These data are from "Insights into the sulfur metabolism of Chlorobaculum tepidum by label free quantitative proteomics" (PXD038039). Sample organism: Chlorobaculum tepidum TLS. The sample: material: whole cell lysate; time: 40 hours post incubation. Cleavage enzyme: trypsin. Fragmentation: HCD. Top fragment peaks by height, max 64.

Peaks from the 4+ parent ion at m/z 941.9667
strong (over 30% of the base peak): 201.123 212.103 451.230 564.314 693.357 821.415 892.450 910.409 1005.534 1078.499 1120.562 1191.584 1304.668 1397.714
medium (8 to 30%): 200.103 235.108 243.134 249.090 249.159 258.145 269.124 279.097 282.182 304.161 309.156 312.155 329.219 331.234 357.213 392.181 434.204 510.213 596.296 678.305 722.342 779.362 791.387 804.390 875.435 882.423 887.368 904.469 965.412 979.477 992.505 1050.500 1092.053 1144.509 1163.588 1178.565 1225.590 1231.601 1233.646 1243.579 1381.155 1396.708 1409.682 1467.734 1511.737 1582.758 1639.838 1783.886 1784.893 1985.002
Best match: LSEAPSHGMPALLYDAQSIGSKDYLDLAQEIFER
ID confidence: near certain
Monoisotopic mass: 3763.8403 Da
Bonds covered: 23 of 33
Measured neutral mass: 3763.838 Da
Stretches of unproven order: L1-S2, E3-H7, P10-A11, A16-Q17, S18-I19, G20-S21, E33-R34
Assigned peaks: y2 +ER = 304.161, y3 +F = 451.230, y4 +I = 564.314, y5 +E = 693.357, y6 +Q = 821.415, y7 +A = 892.450, y8 +L = 1005.534, y9 +D = 1120.562, y10 +L = 1233.646, y11 +Y = 1396.708, y12 +D = 1511.737, y13 +K = 1639.838, y15 +GS = 1783.886, y17^2 +SI = 992.505, y19^2 +AQ = 1092.053, b2 +LS = 201.123, b7 = 722.342, b8 +G = 779.362, b9 +M = 910.409, b11 +PA = 1078.499, b12 +L = 1191.584, b12^2 = 596.296, b13 +L = 1304.668, b14 +Y = 1467.734, b15 +D = 1582.758, y3-NH3 = 434.204, y6-NH3 = 804.390, b3-H2O = 312.155, a11 = 1050.500, a12 = 1163.588, internal AQ = 200.103, internal EI = 243.134, internal SIG = 258.145, internal YD = 279.097, internal PAL = 282.182, internal LYD = 392.181, internal PSHGM = 510.213, y11+i = 1397.714, y15+i = 1784.893